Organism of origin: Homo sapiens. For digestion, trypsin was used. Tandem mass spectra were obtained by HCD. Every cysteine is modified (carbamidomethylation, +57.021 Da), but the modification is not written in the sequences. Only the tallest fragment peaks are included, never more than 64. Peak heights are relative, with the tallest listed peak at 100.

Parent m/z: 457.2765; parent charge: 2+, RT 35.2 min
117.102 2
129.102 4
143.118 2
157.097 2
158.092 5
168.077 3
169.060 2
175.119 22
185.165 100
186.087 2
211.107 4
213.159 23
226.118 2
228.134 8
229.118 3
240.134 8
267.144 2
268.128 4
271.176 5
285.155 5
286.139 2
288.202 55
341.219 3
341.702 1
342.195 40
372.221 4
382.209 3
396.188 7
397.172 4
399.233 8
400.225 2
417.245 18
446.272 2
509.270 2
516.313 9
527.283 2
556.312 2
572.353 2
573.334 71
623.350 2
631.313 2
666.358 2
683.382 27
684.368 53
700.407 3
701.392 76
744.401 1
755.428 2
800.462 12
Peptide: IVQGVQ[+0.9840]LR
Match probability: 99%
Modified residues: deamidation on Q6
Formula: C40H72N12O12
Theoretical neutral mass: 912.5393 Da
Share of listed intensity explained: 78%
Cleavages seen: 7 of 7
Precursor neutral mass: 912.538 Da
Residues whose order the peaks leave open: none
Ions assigned:
int(GV-CO) 129.102
int(GV) 157.097
y1-NH3 158.092
y1 175.119
a2 185.165
int(QG) 186.087
b2 213.159
int(VQ) 228.134
int(VQ[+0.9840]) 229.118
y2-NH3 271.176
int(VQG) 285.155
int(GVQ[+0.9840]) 286.139
y2 288.202
b3 341.219
y3-H2O 399.233
y3 417.245
y4 516.313
y5-NH3 556.312
y5 573.334
y6-NH3 684.368
y6 701.392
y7 800.462